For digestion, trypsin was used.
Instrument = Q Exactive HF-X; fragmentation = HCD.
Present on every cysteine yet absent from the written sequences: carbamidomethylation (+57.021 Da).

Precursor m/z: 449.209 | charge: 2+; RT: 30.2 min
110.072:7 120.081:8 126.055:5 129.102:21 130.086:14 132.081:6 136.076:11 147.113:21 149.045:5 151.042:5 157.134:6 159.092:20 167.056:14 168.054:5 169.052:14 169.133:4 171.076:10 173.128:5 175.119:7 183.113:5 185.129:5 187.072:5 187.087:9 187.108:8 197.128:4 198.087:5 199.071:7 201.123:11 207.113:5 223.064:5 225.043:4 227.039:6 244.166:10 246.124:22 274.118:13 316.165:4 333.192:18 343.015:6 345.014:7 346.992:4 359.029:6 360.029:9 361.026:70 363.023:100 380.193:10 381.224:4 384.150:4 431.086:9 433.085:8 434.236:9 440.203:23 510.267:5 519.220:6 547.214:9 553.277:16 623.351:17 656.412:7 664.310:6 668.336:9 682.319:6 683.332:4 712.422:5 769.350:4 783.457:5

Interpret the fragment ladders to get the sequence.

Since the precursor at m/z 449.209 has charge 2+, its neutral mass is 896.403 Da.

y series, C-terminal residue first, counted from water plus a proton (19.018):
y1 147.113: +128.095 = K
y2 333.192: +186.079 = W
y4 553.277: +220.085 = tentatively G + Y, order unknown
y5 682.319: +129.042 = E
y6 769.350: +87.031 = S
Step from the last y ion to MH+: 128.06 = Q

Putting the steps together: QSE{220.085}WK. This is not a full sequence.

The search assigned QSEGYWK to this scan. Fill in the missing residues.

Gap 220.085 -> GY (220.085)
Whole peptide: calculated 896.403 Da, measured 896.403.

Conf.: 0.99
Annotation: 440.203: precursor-H2O²⁺, 129.102: y1-H2O, 147.113: y1, 159.092: Imm-W, 333.192: y2, 553.277: y4, 130.086: y1-NH3, 136.076: Imm-Y, 547.214: b5-H2O, 199.071: b2-NH3, 682.319: y5, 664.310: y5-H2O, 198.087: b2-H2O, 316.165: y2-NH3, 769.350: y6, 384.150: b4-H2O